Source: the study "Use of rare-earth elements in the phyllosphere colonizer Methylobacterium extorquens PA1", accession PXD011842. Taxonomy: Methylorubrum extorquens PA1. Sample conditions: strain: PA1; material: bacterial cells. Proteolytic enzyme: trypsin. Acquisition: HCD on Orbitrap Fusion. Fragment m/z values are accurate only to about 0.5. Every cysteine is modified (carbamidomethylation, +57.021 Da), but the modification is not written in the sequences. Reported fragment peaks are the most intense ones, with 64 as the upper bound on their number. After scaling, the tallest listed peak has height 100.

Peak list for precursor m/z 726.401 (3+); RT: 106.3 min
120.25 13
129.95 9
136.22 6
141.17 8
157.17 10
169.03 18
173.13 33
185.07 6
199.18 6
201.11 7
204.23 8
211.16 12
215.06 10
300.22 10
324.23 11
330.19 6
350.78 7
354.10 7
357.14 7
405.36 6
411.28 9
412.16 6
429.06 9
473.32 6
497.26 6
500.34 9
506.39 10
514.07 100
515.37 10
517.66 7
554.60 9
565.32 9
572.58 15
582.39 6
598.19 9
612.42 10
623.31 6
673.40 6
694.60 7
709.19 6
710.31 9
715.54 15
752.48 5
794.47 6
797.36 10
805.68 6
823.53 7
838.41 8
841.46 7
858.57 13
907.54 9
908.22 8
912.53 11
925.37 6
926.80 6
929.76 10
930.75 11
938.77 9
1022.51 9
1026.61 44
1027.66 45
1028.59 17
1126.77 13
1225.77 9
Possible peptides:
  TVFSDFDLLIPAGQTVGLVGK (prob. 90%)
Theoretical neutral mass: 2176.1780 Da
Backbone bonds with an ion: 9 of 20
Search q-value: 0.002
Source protein: ABC transporter (BK022_10750, A0A1S1P6G6)
Position in protein: 358-378
Protein's organism: Methylorubrum extorquens
Order not shown by the fragments: T1-V2, F3-L8, G13-Q14, G17-V19, G20-K21
Fragment assignments:
* 514.07 = y11^2
* 1026.61 = y11
* 173.13 = a2
* 572.58 = y6
* 858.57 = y9
* 120.25 = imm(F)
* 929.76 = y10
* 907.54 = b8-H2O
* 554.60 = y6-H2O
* 204.23 = y2
* 201.11 = b2
* 330.19 = b3-H2O
* 805.68 = y16-H2O^2
* 473.32 = y5
* 925.37 = b8
* 673.40 = y7